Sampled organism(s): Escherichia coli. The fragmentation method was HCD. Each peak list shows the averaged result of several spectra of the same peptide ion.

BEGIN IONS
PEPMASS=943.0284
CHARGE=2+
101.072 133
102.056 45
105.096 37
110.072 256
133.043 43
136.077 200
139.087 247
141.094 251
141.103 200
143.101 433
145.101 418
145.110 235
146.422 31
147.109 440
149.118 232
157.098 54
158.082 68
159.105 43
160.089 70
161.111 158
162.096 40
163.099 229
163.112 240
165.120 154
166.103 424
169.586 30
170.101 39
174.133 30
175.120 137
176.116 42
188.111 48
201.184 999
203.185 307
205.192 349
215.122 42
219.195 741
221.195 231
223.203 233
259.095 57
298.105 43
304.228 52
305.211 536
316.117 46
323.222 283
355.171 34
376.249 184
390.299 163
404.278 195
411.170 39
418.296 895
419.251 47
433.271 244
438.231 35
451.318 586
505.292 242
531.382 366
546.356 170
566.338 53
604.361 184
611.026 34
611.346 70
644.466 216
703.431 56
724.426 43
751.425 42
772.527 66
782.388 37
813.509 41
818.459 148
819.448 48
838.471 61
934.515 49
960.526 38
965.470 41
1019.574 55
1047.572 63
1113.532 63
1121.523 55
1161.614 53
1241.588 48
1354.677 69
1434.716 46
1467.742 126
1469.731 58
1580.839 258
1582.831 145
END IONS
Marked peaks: 101.072 Q immonium, 133.043 C(cam) immonium, 305.211 intact tag, 390.299 a1, 418.296 b1, 451.318 y1, 531.382 b2, 611.346 y2, 644.466 b3, 724.426 y3, 772.527 b4, 838.471 y4, 934.515 prec-NH3^2, 1019.574 a6, 1047.572 b6, 1113.532 y6, 1161.614 b7, 1241.588 y7, 1354.677 y8, 1434.716 b9, 1467.742 y9
Proposed peptides:
  [iTRAQ8plex]-ILLQC[Carbamidomethyl]DNLC[Carbamidomethyl]K[iTRAQ8plex] 99%
PTMs: an iTRAQ 8-plex tag on the N-terminus, carbamidomethylation on C5, carbamidomethylation on C9 and an iTRAQ 8-plex tag on K10
Chemical formula: C67[13C]14H141N21[15N]2O23S2
Intensity explained: 26%
Cleavages seen: 8 of 9
From protein: Lipoprotein-releasing system ATP-binding protein LolD (lolD, P75957)
Taxon: Escherichia coli